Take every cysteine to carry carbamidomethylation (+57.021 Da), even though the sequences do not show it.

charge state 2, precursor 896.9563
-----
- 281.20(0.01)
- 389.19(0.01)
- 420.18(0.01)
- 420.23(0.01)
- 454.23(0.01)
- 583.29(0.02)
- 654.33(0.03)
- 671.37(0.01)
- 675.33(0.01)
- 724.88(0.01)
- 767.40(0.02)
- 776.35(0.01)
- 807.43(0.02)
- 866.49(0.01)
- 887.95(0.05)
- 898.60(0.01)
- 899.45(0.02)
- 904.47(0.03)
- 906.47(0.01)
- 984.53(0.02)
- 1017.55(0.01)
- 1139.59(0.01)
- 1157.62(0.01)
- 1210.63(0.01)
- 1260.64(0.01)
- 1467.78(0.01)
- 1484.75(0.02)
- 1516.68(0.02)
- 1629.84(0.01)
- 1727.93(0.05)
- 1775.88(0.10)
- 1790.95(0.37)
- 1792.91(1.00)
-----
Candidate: YGAQLNELHLAYCLK (probable, 90%)
Calculated monoisotopic mass: 1791.8978 Da | Source protein: Ankyrin repeat and SOCS box protein 3 (Asb3, Q9WV72) | Position in protein: 340-354 | Neutral mass: 1791.898 Da
Interpreted peaks: precursor = 1792.91, precursor-H2O^2 = 887.95, y5 = 654.33, y7 = 904.47, y6 = 767.40, y4 = 583.29, b13-NH3 = 1516.68, y12-NH3 = 1484.75, y14 = 1629.84, b4 = 420.18, y10 = 1260.64, y3 = 420.23, b10 = 1139.59, b7 = 776.35, b11 = 1210.63, y8 = 1017.55

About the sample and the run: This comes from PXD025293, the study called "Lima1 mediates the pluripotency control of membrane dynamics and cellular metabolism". The sample under study is from Mus musculus. Conditions of this sample: treatment: proximity-dependent biotinylation of Lima1 interactors; extract: anti-biotin antibody enrichment of biotinylated peptides. Cleaved with trypsin. Instrument used: timsTOF Pro. Fragment m/z values are singly charged equivalents where a charge could be assigned, and as recorded otherwise.